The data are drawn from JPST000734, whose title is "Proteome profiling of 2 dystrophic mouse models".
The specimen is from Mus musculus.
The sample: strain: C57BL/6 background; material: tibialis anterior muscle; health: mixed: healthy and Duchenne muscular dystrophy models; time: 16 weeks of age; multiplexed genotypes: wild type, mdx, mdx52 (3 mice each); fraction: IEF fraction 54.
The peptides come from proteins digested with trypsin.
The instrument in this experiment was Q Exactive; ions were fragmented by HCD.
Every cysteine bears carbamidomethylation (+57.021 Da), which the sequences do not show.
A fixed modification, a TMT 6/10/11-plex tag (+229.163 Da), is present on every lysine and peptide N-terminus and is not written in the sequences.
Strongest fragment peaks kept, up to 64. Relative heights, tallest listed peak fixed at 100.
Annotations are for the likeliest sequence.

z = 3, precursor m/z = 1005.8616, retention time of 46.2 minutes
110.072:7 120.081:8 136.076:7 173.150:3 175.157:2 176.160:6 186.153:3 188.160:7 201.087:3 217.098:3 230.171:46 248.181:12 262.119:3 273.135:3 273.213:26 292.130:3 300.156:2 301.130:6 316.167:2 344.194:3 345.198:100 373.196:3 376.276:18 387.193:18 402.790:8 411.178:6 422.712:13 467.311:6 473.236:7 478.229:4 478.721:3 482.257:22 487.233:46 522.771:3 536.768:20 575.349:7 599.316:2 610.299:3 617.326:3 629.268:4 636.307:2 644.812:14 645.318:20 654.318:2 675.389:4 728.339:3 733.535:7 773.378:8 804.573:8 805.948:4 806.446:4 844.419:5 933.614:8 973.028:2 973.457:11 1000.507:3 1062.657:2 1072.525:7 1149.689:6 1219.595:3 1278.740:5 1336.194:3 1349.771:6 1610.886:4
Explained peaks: y1 +K = 376.276, y2 +K = 733.535, y3 +A = 804.573, y3^2+ = 402.790, y4 +E = 933.614, y4^2+ = 467.311, y5 +E = 1062.657, y6 +S = 1149.689, y6^2+ = 575.349, y7 +E = 1278.740, y8 +A = 1349.771, y8^2+ = 675.389, y10 +NF = 1610.886, y10^2+ = 805.948, y19^2+ = 1336.194, b1 +N[Deamidated] = 345.198, b2 +H = 482.257, b3 +Y = 645.318, b4 +Q = 773.378, b4^2+ = 387.193, b5 +A = 844.419, b5^2+ = 422.712, b6 +E = 973.457, b6^2+ = 487.233, b7 +V = 1072.525, b7^2+ = 536.768, b8 +F = 1219.595, b8^2+ = 610.299, b6-H2O^2+ = 478.229, b6-NH3^2+ = 478.721, b9-H2O^2+ = 644.812, a3 = 617.326, internal AE = 201.087, internal NF = 262.119, internal HY-CO = 273.135, internal YQ = 292.130, internal AEV = 300.156, internal HY = 301.130, imm H = 110.072, imm F = 120.081, imm Y = 136.076, whole tag = 230.171, y10^2+ iso1 = 806.446
What it could be:
1) N[Deamidated]HYQAEVFSVNFAESEEAKK - 99%
Mods: deamidation on N1
Theoretical neutral mass: 3014.5594 Da
Precursor mass error: +1.2 ppm
Matched intensity: 82%
Bonds covered: 17 of 19
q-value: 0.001
Precursor neutral mass: 3014.563 Da
Residues the ladder does not order: S9-V10, N11-F12